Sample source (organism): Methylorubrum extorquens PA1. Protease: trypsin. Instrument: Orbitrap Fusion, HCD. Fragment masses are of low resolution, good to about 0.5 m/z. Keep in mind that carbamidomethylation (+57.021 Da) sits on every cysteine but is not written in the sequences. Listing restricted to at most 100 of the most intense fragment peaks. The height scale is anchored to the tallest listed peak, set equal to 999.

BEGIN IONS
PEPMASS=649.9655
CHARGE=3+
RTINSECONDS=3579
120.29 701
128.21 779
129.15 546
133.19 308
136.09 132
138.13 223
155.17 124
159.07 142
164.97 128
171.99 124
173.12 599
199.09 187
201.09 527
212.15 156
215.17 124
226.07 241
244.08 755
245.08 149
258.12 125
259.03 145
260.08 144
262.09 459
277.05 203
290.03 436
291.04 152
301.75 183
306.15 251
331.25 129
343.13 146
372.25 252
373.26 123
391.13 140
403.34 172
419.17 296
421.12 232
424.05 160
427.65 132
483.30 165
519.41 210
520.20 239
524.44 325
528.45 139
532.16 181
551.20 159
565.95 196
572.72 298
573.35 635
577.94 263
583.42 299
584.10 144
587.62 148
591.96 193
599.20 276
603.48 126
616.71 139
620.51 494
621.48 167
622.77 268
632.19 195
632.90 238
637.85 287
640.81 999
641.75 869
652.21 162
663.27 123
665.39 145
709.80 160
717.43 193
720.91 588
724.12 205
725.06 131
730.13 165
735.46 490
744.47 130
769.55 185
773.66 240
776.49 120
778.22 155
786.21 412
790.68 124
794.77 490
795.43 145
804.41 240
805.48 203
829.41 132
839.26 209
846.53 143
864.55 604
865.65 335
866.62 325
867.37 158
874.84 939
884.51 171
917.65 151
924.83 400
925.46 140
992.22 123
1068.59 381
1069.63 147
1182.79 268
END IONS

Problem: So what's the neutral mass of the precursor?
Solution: 1946.875 Da, where the mass equals 3 times (m/z − 1.00728).

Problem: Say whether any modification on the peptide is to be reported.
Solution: None.

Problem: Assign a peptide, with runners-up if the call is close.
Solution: VTCEEFNGFEDTFKPK (almost certain)

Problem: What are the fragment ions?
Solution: 874.84 y14++ | 244.08 y2 | 120.29 F immonium | 864.55 y7 | 173.12 a2 | 201.09 b2 | 620.51 y5 | 735.46 y6 | 794.77 y13++ | 924.83 y15++ | 1068.59 y9 | 865.65 y7 isotope | 1182.79 y10 | 372.25 y3 | 519.41 y4 | 591.96 y10++ | 717.43 y6-H2O | 621.48 y5 isotope | 730.13 y12++ | 1069.63 y9 isotope | 343.13 b3-H2O | 846.53 y7-H2O

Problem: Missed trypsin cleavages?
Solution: It has none.

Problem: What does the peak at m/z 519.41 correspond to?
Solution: m/z: 519.41 | Ion: y4 | Description: the last 4 residues (FKPK), charge 1+

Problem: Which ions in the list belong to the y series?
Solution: y2, y3, y4, y5, y6, y7, y9, y10, y12, y13, y14 and y15.